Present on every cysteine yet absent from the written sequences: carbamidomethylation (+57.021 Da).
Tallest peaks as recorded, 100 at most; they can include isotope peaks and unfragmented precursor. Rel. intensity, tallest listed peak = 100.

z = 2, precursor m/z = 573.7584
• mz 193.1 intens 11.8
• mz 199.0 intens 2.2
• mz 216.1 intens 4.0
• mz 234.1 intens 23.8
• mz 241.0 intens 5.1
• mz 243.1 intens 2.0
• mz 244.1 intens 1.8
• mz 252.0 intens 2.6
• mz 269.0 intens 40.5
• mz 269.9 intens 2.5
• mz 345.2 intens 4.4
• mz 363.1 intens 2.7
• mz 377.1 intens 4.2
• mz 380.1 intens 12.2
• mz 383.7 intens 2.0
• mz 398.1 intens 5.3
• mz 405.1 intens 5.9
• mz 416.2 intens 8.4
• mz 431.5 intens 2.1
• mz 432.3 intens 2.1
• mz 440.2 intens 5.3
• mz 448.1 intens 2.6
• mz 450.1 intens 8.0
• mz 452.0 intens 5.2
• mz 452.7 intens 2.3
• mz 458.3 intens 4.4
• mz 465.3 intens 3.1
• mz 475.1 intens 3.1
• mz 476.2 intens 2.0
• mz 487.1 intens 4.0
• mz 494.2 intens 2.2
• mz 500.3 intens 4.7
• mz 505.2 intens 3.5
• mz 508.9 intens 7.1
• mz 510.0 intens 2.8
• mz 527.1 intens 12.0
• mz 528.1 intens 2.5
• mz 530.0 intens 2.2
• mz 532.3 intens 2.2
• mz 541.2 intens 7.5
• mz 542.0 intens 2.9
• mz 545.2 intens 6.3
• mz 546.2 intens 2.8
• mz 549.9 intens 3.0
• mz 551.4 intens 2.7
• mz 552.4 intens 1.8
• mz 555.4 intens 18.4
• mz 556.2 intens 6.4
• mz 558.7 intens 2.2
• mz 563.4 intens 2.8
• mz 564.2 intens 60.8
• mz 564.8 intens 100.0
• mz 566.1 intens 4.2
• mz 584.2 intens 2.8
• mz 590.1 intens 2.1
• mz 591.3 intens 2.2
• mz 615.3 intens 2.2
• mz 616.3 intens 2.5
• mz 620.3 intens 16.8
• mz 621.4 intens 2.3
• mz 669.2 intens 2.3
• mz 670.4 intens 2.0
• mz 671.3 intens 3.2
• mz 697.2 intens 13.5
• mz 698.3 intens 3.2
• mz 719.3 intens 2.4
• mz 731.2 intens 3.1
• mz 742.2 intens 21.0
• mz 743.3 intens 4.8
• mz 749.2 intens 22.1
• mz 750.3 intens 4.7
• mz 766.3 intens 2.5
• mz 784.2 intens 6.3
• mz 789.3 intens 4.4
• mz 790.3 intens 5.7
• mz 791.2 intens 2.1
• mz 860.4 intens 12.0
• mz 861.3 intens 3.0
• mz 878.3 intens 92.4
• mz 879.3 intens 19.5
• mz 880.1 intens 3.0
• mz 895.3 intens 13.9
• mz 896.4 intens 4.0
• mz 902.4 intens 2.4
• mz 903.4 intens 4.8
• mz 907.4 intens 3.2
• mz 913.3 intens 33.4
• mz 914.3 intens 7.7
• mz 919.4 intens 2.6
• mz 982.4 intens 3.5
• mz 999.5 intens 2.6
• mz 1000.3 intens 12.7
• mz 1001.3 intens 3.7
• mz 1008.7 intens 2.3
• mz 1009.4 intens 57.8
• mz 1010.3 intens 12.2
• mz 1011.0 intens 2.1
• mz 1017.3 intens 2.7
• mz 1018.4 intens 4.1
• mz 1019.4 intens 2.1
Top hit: HMEEGLSESK - 99%
Mods: none
Chemical formula: C46H75N13O19S
Theoretical neutral mass: 1145.5023 Da
Mass error: -0.0 ppm
Intensity explained: 64%
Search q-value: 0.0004
Observed mass: 1145.502 Da
Cleavage: one end was not made by the enzyme
Order not shown by the fragments: G5-L6
Fragment ions: 564.8 -> parent-H2O 2+; 878.3 -> y8; 1009.4 -> y9; 269.0 -> b2; 913.3 -> b8; 234.1 -> y2; 749.2 -> y7; 879.3 -> y8 M+1; 620.3 -> y6; 895.3 -> b8-H2O; 697.2 -> b6; 1000.3 -> b9; 380.1 -> b3-H2O; 1010.3 -> y9 M+1; 527.1 -> b4; 860.4 -> y8-H2O; 450.1 -> y4; 914.3 -> b8 M+1; 784.2 -> b7; 545.2 -> y5-H2O; 398.1 -> b3; 241.0 -> a2; 750.3 -> y7 M+1; 566.1 -> b5-H2O; 896.4 -> b8-H2O M+1; 1001.3 -> b9 M+1; 698.3 -> b6 M+1; 731.2 -> y7-H2O; 363.1 -> y3; 766.3 -> b7-H2O; 528.1 -> b4 M+1; 621.4 -> y6 M+1

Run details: Sample conditions: run type: standard; material: synthetic tryptic peptide pool. Fragmentation: CID; instrument: Orbitrap Fusion ETD. MS2 resolution: low (0.5 m/z tolerance). The sample consists of synthetic peptides.